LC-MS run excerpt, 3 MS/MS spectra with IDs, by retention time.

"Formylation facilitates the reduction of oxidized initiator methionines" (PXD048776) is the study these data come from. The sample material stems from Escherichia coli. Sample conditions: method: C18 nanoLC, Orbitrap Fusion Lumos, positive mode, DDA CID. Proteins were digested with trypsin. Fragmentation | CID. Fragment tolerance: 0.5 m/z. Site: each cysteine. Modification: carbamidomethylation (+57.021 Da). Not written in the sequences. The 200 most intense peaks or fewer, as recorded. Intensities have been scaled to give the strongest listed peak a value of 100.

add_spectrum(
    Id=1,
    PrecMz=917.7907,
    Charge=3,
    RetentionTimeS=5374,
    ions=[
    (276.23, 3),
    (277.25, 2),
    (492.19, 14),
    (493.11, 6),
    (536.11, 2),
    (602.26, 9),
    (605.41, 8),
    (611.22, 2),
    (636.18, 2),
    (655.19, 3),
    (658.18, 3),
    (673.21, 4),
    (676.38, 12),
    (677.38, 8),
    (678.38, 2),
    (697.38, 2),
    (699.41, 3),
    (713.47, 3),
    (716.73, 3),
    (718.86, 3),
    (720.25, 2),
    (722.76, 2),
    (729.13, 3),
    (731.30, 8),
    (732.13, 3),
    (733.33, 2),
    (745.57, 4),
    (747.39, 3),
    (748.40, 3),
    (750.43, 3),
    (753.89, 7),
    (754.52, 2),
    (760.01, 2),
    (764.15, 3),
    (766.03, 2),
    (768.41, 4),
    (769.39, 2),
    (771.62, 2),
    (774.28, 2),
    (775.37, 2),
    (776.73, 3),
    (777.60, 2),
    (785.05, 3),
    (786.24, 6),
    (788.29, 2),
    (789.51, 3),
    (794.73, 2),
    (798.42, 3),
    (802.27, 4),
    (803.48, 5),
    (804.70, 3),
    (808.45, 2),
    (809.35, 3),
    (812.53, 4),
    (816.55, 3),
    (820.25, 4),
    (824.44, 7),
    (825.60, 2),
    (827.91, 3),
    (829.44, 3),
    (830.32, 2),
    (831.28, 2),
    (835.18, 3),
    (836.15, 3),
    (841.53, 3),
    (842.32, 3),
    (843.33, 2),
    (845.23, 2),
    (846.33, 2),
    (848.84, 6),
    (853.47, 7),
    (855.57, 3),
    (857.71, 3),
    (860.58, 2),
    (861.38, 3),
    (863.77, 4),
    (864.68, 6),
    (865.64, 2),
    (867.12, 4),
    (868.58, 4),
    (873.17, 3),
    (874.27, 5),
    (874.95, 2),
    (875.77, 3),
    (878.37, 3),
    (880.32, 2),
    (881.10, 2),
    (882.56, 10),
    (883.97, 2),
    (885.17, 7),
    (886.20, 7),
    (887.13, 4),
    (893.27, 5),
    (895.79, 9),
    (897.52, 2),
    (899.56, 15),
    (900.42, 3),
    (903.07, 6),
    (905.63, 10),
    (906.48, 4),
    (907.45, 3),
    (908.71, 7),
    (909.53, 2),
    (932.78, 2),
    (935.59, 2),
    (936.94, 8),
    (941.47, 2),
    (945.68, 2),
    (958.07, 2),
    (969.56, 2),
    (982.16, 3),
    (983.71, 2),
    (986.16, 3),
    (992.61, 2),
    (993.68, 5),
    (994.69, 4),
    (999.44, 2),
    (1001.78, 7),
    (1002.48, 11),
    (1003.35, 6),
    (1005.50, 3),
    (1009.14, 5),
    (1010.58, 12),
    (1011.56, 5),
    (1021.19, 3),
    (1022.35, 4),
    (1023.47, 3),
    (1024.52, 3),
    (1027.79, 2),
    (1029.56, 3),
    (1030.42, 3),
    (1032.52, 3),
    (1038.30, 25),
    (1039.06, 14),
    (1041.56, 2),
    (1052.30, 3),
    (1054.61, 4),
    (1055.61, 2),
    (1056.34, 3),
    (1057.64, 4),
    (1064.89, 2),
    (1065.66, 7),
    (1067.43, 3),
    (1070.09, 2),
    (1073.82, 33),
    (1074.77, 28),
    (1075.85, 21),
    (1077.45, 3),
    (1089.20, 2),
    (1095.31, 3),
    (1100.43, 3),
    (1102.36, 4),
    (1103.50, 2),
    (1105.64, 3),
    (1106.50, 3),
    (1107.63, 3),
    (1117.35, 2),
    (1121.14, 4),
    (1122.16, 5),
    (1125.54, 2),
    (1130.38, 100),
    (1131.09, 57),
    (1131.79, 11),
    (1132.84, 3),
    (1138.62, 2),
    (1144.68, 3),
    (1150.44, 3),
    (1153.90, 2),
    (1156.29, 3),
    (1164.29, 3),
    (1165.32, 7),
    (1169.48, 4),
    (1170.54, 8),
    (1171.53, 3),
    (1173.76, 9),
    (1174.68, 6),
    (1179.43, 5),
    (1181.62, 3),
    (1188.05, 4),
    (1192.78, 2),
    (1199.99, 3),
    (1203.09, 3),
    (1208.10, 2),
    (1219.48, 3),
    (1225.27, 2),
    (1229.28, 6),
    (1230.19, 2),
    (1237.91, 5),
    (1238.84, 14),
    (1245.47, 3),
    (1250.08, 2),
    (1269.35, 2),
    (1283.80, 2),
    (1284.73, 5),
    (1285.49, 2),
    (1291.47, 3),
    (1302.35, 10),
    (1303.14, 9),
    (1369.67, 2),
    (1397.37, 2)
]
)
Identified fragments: y4 (492.19) | y5 +L (605.41) | y6 +A (676.38) | y7 +A (747.39) | y16 2+ (905.63) | y18 2+ +PI (1010.58) | y20 2+ +IE (1131.09) | b5 (602.26) | b8 +EPI (941.47) | b9 +I (1054.61) | b17 2+ (1002.48) | b18 2+ +A (1038.30) | b19 2+ +A (1073.82) | b20 2+ +L (1130.38) | b21 2+ +S (1173.76) | b23 2+ +EQ (1302.35) | y4 M+1 (493.11) | b9 M+1 (1055.61)
Ranked matches: {"LDM[+15.9949]LIEPIIQEHQADQLAALSEQE via the M+1 peak": "firm, 99%"}
Taxon: Escherichia coli

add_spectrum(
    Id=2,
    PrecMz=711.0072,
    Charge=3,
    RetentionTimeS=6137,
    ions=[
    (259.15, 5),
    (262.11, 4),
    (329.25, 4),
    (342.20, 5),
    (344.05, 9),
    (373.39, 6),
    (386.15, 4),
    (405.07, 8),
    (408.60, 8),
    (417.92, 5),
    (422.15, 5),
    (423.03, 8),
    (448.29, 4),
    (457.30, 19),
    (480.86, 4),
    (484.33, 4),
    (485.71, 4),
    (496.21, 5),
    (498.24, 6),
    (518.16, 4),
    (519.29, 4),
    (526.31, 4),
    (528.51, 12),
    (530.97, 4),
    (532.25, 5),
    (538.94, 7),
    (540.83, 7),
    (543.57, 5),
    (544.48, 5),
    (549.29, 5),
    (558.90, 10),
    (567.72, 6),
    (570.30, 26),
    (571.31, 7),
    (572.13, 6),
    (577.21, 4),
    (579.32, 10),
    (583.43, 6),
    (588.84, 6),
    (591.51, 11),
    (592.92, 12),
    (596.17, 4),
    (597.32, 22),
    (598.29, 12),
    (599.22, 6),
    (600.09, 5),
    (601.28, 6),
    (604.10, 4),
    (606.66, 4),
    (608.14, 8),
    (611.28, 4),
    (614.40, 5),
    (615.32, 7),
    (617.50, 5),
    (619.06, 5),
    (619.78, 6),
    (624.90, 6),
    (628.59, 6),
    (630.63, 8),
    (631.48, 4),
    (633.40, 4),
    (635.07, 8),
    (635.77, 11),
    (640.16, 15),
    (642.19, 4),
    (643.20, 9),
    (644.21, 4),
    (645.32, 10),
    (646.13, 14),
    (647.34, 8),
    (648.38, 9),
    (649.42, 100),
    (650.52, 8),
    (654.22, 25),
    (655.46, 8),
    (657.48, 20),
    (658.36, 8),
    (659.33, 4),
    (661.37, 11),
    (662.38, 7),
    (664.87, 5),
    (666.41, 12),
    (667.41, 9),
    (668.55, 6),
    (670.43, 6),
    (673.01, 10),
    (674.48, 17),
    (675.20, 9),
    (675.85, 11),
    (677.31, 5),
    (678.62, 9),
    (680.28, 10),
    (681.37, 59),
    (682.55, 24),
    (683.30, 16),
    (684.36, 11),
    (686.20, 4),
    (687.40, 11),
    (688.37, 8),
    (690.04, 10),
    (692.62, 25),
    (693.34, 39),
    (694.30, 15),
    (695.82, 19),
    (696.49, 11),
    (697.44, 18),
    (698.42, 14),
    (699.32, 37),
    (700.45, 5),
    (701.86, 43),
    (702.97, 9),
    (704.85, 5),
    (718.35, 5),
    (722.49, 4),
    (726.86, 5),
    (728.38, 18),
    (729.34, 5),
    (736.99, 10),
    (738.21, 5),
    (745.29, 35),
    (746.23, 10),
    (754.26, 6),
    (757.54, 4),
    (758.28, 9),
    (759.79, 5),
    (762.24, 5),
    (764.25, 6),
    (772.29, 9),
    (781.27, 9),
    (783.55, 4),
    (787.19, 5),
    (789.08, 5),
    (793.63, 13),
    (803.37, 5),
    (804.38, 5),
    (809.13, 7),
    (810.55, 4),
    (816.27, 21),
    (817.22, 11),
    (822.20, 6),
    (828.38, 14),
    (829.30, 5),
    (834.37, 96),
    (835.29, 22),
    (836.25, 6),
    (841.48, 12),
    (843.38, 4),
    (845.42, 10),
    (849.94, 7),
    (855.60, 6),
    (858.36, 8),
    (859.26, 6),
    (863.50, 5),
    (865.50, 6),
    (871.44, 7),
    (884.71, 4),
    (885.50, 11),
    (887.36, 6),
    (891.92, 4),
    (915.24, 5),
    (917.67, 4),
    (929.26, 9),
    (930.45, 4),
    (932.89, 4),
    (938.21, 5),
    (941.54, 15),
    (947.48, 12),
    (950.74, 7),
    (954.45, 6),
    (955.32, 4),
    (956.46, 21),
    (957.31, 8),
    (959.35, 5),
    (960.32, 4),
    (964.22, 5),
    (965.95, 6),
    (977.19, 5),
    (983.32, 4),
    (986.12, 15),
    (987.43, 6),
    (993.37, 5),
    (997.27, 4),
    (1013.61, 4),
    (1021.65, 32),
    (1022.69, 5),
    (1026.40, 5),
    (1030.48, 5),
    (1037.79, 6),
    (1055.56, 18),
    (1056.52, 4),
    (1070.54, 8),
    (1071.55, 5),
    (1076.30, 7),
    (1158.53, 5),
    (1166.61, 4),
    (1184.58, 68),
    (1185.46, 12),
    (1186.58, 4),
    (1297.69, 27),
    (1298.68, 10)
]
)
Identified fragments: y4 (422.15) | y6 +GE (608.14) | y8 +PE (834.37) | y9 +L (947.48) | b4 (457.30) | b5 +L (570.30) | b6 +E (699.32) | b7 +E (828.38) | b8 +G (885.50) | b9 +A (956.46) | b10 +V (1055.56) | b10 2+ (528.51) | b11 +E (1184.58) | b11 2+ (592.92) | b12 +L (1297.69) | b12 2+ (649.42) | b18 2+ (986.12) | b19 2+ +A (1021.65) | b6-H2O (681.37) | b5 M+1 (571.31) | b6-H2O M+1 (682.55) | b6 M+1 (700.45) | b7 M+1 (829.30) | y8 M+1 (835.29) | b9 M+1 (957.31) | b10 M+1 (1056.52) | b11 M+1 (1185.46) | b12 M+1 (1298.68)
Ranked matches: {"DDLLLEEGAVELPEGEFNAA": "firm, 99%"}
Taxon: Escherichia coli
Termini: one end was not made by the enzyme

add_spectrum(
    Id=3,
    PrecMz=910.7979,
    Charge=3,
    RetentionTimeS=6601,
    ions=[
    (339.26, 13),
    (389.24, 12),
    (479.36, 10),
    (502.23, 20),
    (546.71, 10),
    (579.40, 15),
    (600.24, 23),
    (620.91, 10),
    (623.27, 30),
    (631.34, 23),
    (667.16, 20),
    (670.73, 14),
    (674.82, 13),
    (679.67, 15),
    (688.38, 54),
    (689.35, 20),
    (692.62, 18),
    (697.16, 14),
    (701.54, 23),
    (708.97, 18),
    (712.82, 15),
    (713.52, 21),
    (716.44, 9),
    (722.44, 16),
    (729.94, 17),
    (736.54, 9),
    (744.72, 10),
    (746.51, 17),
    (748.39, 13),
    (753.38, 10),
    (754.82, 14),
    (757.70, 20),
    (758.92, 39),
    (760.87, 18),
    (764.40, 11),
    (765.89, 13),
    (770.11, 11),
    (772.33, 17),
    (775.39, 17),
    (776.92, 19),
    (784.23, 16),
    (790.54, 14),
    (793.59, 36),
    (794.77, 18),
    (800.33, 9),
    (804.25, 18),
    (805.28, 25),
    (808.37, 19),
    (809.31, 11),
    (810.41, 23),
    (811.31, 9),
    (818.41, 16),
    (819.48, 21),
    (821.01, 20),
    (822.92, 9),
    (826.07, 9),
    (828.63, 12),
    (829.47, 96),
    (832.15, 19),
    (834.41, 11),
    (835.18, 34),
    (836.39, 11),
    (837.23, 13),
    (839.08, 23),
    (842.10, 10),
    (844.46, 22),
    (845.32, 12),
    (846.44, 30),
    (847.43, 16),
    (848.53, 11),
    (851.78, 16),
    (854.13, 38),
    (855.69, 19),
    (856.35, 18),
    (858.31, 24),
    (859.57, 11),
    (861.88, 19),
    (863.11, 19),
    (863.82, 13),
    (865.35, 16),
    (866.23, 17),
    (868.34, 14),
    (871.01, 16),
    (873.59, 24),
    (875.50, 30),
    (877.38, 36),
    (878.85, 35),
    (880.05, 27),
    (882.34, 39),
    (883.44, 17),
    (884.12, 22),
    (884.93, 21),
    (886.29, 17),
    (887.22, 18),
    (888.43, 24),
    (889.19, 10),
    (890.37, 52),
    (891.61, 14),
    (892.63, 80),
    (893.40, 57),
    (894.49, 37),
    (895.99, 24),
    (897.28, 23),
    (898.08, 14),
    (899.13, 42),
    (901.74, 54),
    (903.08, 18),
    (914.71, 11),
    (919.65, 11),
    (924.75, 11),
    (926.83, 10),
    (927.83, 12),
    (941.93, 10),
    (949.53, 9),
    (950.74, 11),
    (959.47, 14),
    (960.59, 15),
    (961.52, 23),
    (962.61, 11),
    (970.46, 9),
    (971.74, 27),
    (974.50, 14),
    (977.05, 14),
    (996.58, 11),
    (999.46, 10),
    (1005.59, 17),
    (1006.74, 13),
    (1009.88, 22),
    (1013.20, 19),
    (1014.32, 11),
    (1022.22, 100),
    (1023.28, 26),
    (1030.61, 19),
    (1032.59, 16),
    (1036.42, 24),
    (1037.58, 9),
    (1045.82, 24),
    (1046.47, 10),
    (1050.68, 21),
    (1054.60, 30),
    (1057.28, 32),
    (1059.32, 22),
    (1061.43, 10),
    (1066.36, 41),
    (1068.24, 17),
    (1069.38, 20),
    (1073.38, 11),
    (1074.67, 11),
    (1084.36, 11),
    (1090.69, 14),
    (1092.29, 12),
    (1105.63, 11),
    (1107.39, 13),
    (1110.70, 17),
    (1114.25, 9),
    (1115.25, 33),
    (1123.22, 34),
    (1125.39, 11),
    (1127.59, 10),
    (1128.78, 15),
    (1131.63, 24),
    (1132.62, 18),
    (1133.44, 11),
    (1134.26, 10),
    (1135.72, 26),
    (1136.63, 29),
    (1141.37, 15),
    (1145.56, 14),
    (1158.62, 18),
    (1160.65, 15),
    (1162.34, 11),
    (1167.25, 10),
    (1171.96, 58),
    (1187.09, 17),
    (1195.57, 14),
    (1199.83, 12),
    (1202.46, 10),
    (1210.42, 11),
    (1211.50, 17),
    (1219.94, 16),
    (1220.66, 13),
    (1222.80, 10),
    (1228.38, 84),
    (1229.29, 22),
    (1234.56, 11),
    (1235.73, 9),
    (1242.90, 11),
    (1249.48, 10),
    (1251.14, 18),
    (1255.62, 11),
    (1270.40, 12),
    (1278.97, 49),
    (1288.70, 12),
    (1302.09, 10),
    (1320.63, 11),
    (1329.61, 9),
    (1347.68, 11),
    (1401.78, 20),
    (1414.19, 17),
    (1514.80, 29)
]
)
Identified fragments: y3 +LTR (389.24) | y4 +L (502.23) | y5 +E (631.34) | y6 +G (688.38) | y7 +S (775.39) | y9 +EQ (1032.59) | y10 +L (1145.56) | y12 +LA (1329.61) | y15 2+ +NTI (829.47) | y19 2+ (1066.36) | b5 (600.24) | b8 +PDF (959.47) | b9 +N (1073.38) | b11 +NT (1288.70) | b12 +I (1401.78) | b12 2+ (701.54) | b13 +L (1514.80) | b14 2+ +A (793.59) | b18 2+ (1022.22) | b19 2+ +G (1050.68) | b20 2+ +E (1115.25) | b21 2+ +L (1171.96) | b22 2+ +L (1228.38) | b23 2+ +T (1278.97) | y6 M+1 (689.35)
Ranked matches: {"LNPQM[+15.9949]PDFNNTILALEQSGELLTR": "firm, 99%"}
Taxon: Escherichia coli
Termini: one end was not made by the enzyme